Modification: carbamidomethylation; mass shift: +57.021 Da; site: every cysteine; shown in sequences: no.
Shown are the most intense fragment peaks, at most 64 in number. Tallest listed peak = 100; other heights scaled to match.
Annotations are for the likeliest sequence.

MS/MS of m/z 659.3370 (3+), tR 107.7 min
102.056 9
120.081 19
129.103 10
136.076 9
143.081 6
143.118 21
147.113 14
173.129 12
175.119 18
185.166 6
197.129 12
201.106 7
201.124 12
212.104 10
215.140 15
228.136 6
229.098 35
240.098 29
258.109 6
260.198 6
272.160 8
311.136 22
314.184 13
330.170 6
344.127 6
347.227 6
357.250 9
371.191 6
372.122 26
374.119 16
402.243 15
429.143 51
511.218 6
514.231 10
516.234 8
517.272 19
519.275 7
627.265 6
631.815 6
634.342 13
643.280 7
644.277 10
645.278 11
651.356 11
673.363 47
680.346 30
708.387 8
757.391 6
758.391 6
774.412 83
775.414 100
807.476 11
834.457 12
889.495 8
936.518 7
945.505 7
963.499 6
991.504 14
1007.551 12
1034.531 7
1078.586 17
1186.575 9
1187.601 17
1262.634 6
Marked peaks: y1 (147.113), y2 (260.198), y3 (347.227), y6 (634.342), y8 (834.457), y9 (963.499), y10 (1034.531), y12 (1262.634), y12++ (631.815), y13++ (680.346), y1-H2O (129.103), b3-H2O (258.109), b4-H2O (371.191), immonium E (102.056)
Candidates:
* STSIEVPPMAESLTEGSLK - 90%
Monoisotopic mass: 1974.9820 Da
Precursor error: +3.6 ppm
Intensity explained: 14%
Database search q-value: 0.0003
Precursor neutral mass: 1974.989 Da
Stretches of unproven order: S1-V6, P8-M9, S12-L13, T14-G16

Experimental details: Digestion was done with trypsin. Which fragmentation method? HCD.